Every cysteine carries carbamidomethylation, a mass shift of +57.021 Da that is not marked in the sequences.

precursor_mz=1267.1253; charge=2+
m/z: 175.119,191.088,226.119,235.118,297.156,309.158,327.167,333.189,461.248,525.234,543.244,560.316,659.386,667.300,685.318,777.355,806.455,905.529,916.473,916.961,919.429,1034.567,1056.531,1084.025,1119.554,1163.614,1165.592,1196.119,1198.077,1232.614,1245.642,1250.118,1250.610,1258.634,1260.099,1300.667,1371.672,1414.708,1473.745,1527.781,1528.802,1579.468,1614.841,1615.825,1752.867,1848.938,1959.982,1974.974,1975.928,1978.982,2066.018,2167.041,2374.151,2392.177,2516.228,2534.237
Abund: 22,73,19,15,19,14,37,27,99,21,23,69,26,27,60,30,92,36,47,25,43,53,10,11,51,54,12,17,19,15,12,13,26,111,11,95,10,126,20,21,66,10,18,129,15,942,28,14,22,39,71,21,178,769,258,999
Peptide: AAPGATSEPHSLNHEEVFVVQTGR [99%]
Mods: none
Formula: C109H169N33O37
Calculated mass: 2532.2357 Da
Share of listed intensity explained: 42%
Cleavages seen: 14 of 23
Organism: Streptomyces rimosus
Assignments: 175.119: y1, 333.189: y3, 461.248: y4, 560.316: y5, 659.386: y6, 806.455: y7, 905.529: y8, 1034.567: y9, 1163.614: y10, 1300.667: y11, 1414.708: y12, 1614.841: y14, 1848.938: y16, 297.156: b4, 685.318: b8, 919.429: b10, 1119.554: b12, 1959.982: y17-H2O, 2374.151: y22-NH3, 667.300: b8-H2O, 226.119: int APG, 235.118: int PH, 327.167: int PGAT, 543.244: int PGATSE

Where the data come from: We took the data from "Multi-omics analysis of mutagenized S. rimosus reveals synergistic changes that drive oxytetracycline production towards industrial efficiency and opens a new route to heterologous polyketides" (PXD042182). Biological source: Streptomyces rimosus subsp. rimosus. The sample: material: cells. Protease used: trypsin. Instrument = Q Exactive HF. Where isotope peaks gave a fragment's charge, it was converted to its singly charged m/z.